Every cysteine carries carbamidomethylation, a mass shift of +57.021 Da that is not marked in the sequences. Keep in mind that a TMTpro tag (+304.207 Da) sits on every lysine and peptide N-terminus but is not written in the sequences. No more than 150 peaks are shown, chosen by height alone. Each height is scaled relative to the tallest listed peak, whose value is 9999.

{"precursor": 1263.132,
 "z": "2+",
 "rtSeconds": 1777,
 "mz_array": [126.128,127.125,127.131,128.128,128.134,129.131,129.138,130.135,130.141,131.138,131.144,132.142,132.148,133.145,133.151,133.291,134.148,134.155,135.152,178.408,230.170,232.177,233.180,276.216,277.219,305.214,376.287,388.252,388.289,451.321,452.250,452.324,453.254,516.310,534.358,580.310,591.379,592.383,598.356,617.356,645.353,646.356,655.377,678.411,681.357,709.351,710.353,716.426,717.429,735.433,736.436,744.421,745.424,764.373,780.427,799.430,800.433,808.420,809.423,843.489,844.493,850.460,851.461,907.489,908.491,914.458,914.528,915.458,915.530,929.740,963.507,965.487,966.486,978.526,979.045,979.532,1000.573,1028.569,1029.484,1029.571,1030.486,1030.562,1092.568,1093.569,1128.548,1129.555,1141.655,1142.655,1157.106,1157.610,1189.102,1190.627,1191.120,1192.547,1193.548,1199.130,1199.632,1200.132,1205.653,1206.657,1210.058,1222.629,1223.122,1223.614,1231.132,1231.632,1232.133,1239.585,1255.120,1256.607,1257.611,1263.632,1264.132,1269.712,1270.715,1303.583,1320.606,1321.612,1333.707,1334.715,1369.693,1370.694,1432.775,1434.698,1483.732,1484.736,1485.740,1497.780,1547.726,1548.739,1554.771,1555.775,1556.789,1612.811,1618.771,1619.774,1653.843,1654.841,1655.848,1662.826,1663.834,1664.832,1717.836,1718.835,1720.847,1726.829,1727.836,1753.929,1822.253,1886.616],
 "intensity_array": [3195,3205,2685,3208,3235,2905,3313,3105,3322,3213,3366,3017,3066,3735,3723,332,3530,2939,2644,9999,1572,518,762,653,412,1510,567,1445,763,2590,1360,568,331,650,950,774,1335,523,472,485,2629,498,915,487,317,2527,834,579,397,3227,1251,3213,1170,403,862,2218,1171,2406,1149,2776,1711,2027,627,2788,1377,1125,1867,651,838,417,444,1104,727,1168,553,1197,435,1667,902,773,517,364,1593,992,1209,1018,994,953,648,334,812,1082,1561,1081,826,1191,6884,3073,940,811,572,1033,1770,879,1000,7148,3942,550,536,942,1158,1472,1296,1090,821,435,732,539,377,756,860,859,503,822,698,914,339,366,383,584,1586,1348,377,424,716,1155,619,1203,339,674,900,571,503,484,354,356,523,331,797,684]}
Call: M[Oxidation]QEVVANLQYDDGSGM[Oxidation]K, probability 99%
Share of listed intensity explained: 71%
Cleavages seen: 15 of 16
Protein's organism: Homo sapiens
Marked peaks: tag reporter 126.128 | tag reporter 127.125 | tag reporter 127.131 | tag reporter 128.128 | tag reporter 128.134 | tag reporter 129.131 | tag reporter 129.138 | tag reporter 130.135 | tag reporter 130.141 | tag reporter 131.138 | tag reporter 131.144 | tag reporter 132.142 | tag reporter 132.148 | tag reporter 133.145 | tag reporter 133.151 | tag reporter 134.148 | tag reporter 134.155 | tag reporter 135.152 | cleaved tag 305.214 | y1 451.321 | b1 452.250 | y1 isotope 452.324 | b1 isotope 453.254 | b2-CH4SO 516.310 | y2-CH4SO 534.358 | b2 580.310 | y3-CH4SO 591.379 | y3-CH4SO isotope 592.383 | y2 598.356 | b3-CH4SO 645.353 | b3-CH4SO isotope 646.356 | y3 655.377 | y4-CH4SO 678.411 | a3 681.357 | b3 709.351 | b3 isotope 710.353 | y5-CH4SO 735.433 | y5-CH4SO isotope 736.436 | b4-CH4SO 744.421 | b4-CH4SO isotope 745.424 | a4 780.427 | y5 799.430 | y5 isotope 800.433 | b4 808.420 | b4 isotope 809.423 | b5-CH4SO 843.489 | b5-CH4SO isotope 844.493 | y6-CH4SO 850.460 | y6-CH4SO isotope 851.461 | b5 907.489 | b5 isotope 908.491 | y6 914.458 | b6-CH4SO 914.528 | y6 isotope 915.458 | b6-CH4SO isotope 915.530 | y7-CH4SO 965.487 | y7-CH4SO isotope 966.486 | b6 978.526 | b6 isotope 979.532 | b7-CH4SO 1028.569 | y7 1029.484 | b7-CH4SO isotope 1029.571 | y7 isotope 1030.486 | b7 1092.568 | b7 isotope 1093.569 | y8-CH4SO 1128.548 | y8-CH4SO isotope 1129.555 | b8-CH4SO 1141.655 | b8-CH4SO isotope 1142.655 | y8 1192.547 | y8 isotope 1193.548 | b8 1205.653 | b8 isotope 1206.657 | p-CH4SO++ 1231.132 | y9-CH4SO 1256.607 | y9-CH4SO isotope 1257.611 | b9-CH4SO 1269.712 | b9-CH4SO isotope 1270.715 | y9-NH3 1303.583 | y9 1320.606 | y9 isotope 1321.612 | b9 1333.707 | y10-CH4SO 1369.693 | y10-CH4SO isotope 1370.694 | b10-CH4SO 1432.775 | y11-CH4SO 1483.732 | y11-CH4SO isotope 1484.736 | y11-CH4SO 2nd isotope 1485.740 | y11 1547.726 | y11 isotope 1548.739 | y12-CH4SO 1554.771 | y12-CH4SO isotope 1555.775 | y12-CH4SO 2nd isotope 1556.789 | y12 1618.771 | y12 isotope 1619.774 | y13-CH4SO 1653.843 | y13-CH4SO isotope 1654.841 | y13-CH4SO 2nd isotope 1655.848 | b12-CH4SO 1662.826 | b12-CH4SO isotope 1663.834 | b12-CH4SO 2nd isotope 1664.832 | y13 1717.836 | y13 isotope 1718.835 | b12 1726.829 | b12 isotope 1727.836

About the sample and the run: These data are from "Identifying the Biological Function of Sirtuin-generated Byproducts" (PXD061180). The sample was prepared from Homo sapiens. The proteins were cleaved with trypsin. MS instrument: Orbitrap Fusion Lumos | fragmentation: HCD.